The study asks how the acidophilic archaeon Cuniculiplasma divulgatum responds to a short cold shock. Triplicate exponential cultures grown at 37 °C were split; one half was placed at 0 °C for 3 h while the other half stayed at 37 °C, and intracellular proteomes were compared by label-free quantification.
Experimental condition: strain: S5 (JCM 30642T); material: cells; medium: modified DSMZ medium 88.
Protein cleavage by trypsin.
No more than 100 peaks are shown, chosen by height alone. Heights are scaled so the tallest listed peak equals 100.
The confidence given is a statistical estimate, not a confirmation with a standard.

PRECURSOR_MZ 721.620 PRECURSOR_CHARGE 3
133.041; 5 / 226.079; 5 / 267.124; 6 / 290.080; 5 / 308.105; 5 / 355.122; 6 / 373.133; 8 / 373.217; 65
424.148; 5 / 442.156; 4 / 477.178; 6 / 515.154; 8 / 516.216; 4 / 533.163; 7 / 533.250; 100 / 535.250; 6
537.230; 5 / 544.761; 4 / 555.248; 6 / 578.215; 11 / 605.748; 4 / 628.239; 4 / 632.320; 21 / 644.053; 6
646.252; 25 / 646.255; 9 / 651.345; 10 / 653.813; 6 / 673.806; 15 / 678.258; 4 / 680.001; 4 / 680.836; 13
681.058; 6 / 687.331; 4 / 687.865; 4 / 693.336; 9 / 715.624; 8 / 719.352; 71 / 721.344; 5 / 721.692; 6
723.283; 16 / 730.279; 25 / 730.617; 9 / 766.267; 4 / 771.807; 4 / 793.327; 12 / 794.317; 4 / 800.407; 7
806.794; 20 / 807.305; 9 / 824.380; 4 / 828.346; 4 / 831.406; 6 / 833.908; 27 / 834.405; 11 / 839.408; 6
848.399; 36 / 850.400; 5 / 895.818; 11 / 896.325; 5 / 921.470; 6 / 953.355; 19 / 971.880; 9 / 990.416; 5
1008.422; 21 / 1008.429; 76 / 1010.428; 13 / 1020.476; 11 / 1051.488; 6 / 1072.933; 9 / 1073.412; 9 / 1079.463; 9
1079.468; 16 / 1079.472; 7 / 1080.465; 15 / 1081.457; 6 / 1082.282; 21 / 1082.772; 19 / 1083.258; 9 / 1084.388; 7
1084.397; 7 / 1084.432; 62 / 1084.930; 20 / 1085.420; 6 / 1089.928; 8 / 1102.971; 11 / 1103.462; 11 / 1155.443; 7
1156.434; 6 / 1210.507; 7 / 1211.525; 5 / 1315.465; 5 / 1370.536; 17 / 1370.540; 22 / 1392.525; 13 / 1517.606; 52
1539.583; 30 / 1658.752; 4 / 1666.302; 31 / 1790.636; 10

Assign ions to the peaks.
y3 +PTR at 373.22 | y4 +C[Carbamidomethyl] at 533.25 | y4²⁺ at 267.12 | y5 +V at 632.32 | y6 +S at 719.35 | y7 +E at 848.40 | y8 +C[Carbamidomethyl] at 1008.42 | y9 +A at 1079.46 | y10 +M at 1210.51 | y10²⁺ at 605.75 | y11 +C[Carbamidomethyl] at 1370.54 | y12 +F at 1517.61 | b3 +ENE at 373.13 | b4 +C[Carbamidomethyl] at 533.16 | b5 +I at 646.25 | b6 +F at 793.33 | b7 +C[Carbamidomethyl] at 953.36 | b8 +M at 1084.39 | b9 +A at 1155.44 | b10 +C[Carbamidomethyl] at 1315.47 | b14 at 1790.64 | y4-NH3 at 516.22 | y8-H2O at 990.42 | b2-H2O at 226.08 | b3-H2O at 355.12 | b4-H2O at 515.15 | b5-H2O at 628.24 | precursor-H2O³⁺ at 715.62 | internal EC[Carbamidomethyl] at 290.08 | internal FC[Carbamidomethyl] at 308.11

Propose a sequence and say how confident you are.
1) ENEC[Carbamidomethyl]IFC[Carbamidomethyl]MAC[Carbamidomethyl]ESVC[Carbamidomethyl]PTR 99%

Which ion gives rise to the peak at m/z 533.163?
The peak at m/z 533.163 is assigned to b4, which represents the first 4 residues (ENEC), charge 1+.

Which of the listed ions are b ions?
b3, b4, b5, b6, b7, b8, b9, b10 and b14.

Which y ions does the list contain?
y3, y4, y5, y6, y7, y8, y9, y10, y11 and y12.

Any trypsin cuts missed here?
Count: 0.